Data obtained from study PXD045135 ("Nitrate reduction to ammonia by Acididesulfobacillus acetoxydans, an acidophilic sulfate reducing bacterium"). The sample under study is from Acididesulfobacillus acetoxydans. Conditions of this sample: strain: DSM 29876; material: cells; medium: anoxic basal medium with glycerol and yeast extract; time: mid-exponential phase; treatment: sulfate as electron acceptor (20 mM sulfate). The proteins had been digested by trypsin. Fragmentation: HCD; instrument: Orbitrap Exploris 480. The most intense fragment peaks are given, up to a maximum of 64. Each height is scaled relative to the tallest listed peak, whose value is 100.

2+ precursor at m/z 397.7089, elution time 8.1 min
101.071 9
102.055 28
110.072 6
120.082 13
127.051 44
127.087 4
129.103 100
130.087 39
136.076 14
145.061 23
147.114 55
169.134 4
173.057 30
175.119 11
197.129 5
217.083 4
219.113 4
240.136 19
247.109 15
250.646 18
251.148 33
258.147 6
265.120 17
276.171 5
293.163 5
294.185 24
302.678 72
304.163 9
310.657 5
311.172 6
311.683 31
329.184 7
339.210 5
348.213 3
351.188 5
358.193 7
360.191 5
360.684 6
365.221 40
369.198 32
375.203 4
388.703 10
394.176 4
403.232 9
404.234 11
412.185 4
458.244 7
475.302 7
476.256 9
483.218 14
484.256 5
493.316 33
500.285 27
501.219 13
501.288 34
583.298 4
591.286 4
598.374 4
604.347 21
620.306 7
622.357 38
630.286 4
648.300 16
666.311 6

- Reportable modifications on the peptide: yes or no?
  No.

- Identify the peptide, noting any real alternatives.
  DGEKAFK (fairly confident, 95%)

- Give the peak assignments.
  [(147.11, "y1 +K"), (294.19, "y2 +F"), (365.22, "y3 +A"), (493.32, "y4 +K"), (622.36, "y5 +E"), (311.68, "y5^2+"), (173.06, "b2 +DG"), (648.30, "b6"), (129.10, "y1-H2O"), (130.09, "y1-NH3"), (276.17, "y2-H2O"), (475.30, "y4-H2O"), (604.35, "y5-H2O"), (302.68, "y5-H2O^2+"), (412.19, "b4-H2O"), (483.22, "b5-H2O"), (630.29, "b6-H2O"), (145.06, "a2"), (620.31, "a6"), (388.70, "precursor-H2O^2+"), (219.11, "int(AF)"), (240.14, "int(EK-H2O)"), (258.15, "int(EK)"), (311.17, "int(EKA-H2O)"), (329.18, "int(EKA)"), (476.26, "int(EKAF)"), (102.06, "imm(E)"), (120.08, "imm(F)")]

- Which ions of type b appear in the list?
  b2 and b6.

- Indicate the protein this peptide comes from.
  Branched-chain amino acid ABC transporter, branched chain amino acid-binding protein (DEACI_0032, A0A8S0X2Q5), residues 195 to 201.